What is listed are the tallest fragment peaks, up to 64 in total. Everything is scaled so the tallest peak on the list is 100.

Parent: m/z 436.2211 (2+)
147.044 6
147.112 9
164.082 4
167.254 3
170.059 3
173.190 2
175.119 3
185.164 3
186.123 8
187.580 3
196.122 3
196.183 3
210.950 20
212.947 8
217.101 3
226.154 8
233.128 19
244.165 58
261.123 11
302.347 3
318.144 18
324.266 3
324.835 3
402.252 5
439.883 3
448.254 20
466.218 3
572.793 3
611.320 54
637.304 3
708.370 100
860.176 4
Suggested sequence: YPYGFPK 98%
Modifications: none; Precursor mass error: +0.1 ppm; Explained intensity: 74%; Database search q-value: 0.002; Precursor neutral mass: 870.428 Da; Order taken from the database: G4-F5
Identified fragments:
  708.370 y6
  244.165 y2
  611.320 y5
  448.254 y4
  233.128 a2
  318.144 internal PYG
  261.123 b2
  147.112 y1
  226.154 y2-H2O

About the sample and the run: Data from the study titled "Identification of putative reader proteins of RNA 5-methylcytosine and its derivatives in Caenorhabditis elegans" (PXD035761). The origin of the sample is Caenorhabditis elegans. Experimental condition: material: whole worm lysate, RNA bait pulldown; time: gravid adult; medium: NGM plates with E. coli HB101. Protease for the digest: trypsin. Recorded on Q Exactive. The software merged each recognised isotope cluster into one peak at charge 1.